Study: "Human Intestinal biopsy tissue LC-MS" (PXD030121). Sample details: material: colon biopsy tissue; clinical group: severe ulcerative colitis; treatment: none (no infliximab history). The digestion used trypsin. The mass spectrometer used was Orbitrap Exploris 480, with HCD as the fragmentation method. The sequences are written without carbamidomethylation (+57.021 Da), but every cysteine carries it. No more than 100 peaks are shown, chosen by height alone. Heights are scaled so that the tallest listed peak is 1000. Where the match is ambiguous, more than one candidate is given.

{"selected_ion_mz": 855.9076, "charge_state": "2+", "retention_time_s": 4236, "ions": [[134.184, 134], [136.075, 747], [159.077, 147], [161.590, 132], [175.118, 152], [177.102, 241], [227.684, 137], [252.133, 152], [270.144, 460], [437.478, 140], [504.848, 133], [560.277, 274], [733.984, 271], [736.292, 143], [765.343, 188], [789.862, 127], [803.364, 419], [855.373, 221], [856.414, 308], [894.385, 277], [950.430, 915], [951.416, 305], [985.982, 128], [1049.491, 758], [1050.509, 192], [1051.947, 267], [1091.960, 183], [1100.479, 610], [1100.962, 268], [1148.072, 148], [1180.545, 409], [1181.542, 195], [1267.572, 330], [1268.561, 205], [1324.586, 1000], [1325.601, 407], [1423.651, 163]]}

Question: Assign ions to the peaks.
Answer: y1 +R (175.118), y5 (560.277), y7 +NE (803.364), y8 +F (950.430), y9 +V (1049.491), y10 +M (1180.545), y11 +S (1267.572), y12 +G (1324.586), y13 +V (1423.651), b3-H2O (270.144), y10+i (1181.542), y12+i (1325.601)

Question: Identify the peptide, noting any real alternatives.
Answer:
- VSTVGSMVFNEGEAQR [99%]

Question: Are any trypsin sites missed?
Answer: No.

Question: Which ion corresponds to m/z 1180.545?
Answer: The m/z 1180.545 peak is y10, meaning the last 10 residues (MVFNEGEAQR), charge 1+.

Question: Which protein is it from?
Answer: Ribosome-binding protein 1 (RRBP1, Q9P2E9), residues 654 to 669.